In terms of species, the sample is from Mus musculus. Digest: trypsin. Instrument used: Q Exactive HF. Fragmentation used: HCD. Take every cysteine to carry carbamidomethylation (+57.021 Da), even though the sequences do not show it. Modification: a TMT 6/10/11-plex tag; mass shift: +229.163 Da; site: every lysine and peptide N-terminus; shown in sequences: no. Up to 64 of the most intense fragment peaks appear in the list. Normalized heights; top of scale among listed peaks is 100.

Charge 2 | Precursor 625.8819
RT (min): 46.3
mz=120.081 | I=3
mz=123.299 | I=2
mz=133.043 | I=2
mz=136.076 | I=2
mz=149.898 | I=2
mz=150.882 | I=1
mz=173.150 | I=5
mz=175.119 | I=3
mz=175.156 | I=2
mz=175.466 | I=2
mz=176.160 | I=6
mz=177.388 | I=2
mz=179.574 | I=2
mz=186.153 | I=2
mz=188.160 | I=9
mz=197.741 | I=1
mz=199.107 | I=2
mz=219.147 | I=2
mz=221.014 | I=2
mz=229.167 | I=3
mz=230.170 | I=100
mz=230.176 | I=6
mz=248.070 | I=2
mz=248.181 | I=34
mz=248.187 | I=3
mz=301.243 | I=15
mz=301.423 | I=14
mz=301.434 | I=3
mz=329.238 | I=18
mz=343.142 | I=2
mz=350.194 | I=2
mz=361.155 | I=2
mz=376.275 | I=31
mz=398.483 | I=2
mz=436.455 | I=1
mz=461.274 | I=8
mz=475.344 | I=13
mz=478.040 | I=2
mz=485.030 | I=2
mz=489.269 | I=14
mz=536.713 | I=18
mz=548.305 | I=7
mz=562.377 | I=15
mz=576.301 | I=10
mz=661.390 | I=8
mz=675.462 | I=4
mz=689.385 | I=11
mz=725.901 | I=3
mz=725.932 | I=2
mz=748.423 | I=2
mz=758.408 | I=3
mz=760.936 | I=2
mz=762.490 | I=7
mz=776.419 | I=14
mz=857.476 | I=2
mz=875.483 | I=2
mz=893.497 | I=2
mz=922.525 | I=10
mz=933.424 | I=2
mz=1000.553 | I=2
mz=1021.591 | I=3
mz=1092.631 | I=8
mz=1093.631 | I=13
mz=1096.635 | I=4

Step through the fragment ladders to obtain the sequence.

Charge 2+ and m/z 625.8819 put the neutral mass of the precursor at 1249.749 Da.

y-ion ladder, read starting at the C-terminus, from H2O plus a proton (19.018):
y1 376.275: +357.257 = K(+229.16)
y2 475.344: +99.069 = V
y3 562.377: +87.033 = S
y4 675.462: +113.085 = L/I
y5 762.490: +87.028 = S
y6 922.525: +160.035 = C(+57.02)
Beyond the last y ion, up to the whole peptide (MH+): 328.23 = V with the terminal +229.16

Reading the b ions from the N-terminus, with a proton (1.007) as the start:
b1 329.238: +328.231 = V with the terminal +229.16
b2 489.269: +160.031 = C(+57.02)
b3 576.301: +87.032 = S
b4 689.385: +113.084 = L/I
b5 776.419: +87.034 = S
b6 875.483: +99.064 = V
Going from the last b ion to the whole peptide (MH+ minus water): 357.26 = K(+229.16)

Sequence matched: VCSLSVK (theoretical mass 1249.747 Da). Caveat: nothing in these steps tells L from I.

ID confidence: 99%
Explained peaks:
C(cam) immonium	133.04
cleaved tag	230.17
a1	301.24
b1	329.24
internal CSL-H2O	343.14
internal CSL	361.16
y1	376.28
a2	461.27
y2	475.34
b2	489.27
a3	548.31
y3	562.38
b3	576.30
a4	661.39
y4	675.46
b4	689.39
a5	748.42
b5-H2O	758.41
y5	762.49
b5	776.42
b6-H2O	857.48
b6	875.48
y6	922.53